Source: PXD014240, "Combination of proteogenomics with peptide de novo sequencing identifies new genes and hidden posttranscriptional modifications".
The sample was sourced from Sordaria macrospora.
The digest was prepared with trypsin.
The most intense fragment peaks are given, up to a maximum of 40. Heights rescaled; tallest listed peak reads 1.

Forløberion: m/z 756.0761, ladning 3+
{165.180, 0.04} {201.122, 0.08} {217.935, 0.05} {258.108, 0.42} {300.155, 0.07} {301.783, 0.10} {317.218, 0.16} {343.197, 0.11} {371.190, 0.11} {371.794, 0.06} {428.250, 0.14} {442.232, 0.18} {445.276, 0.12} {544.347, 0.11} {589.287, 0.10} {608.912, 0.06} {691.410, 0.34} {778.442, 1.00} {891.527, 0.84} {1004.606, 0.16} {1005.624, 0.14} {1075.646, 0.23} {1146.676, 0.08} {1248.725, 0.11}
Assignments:
* 317.218 = y3 +GLK
* 445.276 = y4 +Q
* 544.347 = y5 +V
* 691.410 = y6 +F
* 778.442 = y7 +S
* 891.527 = y8 +L
* 1004.606 = y9 +L
* 1075.646 = y10 +A
* 1146.676 = y11 +A
* 258.108 = b3 +AAD
* 371.190 = b4 +L
* 442.232 = b5 +A
* 589.287 = b6 +F
* 428.250 = y4-NH3
* 343.197 = a4
* 201.122 = internal-LS
* 300.155 = internal-ADL
Sequence: AADLAFAGNSTTAALLSFVQGLK (confidence 99%)
Molecular formula: C102H164N26O32
Theoretical neutral mass: 2265.2005 Da
Cleavages seen: 13 of 22
Protein's organism: Sordaria macrospora
Precursor neutral mass: 2265.206 Da
Order not shown by the fragments: A1-D3, A7-T12, G21-K23